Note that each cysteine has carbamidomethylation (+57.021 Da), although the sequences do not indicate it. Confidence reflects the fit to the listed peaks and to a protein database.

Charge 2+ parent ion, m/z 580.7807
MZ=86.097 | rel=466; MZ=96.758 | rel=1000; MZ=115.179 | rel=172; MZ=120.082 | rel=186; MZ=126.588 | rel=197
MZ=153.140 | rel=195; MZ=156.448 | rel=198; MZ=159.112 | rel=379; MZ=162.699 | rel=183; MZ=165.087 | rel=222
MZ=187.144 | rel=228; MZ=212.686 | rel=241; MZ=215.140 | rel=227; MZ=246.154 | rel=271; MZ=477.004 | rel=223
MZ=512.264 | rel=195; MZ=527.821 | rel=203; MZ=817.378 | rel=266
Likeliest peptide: LTEDQVNDAR
Chance of being right: 90%
Modified residues: none | Monoisotopic mass: 1159.5469 Da | Precursor mass error: -0.1 ppm | Bonds covered: 3 of 9 | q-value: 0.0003 | Protein match: Fimbrin (TRIADDRAFT_59479, B3S5U5) | Protein positions: 7-16 | Precursor neutral mass: 1159.547 Da
Ion assignments: imm. L/I = 86.097, a2 = 187.144, b2 = 215.140, y2 = 246.154, y7 = 817.378

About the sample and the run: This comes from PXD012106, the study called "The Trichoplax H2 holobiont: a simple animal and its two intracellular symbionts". Sample: Trichoplax sp. H2. Sample conditions: material: whole animals. Proteins were cut into peptides with trypsin. Precursors were fragmented using HCD; instrument: Q Exactive.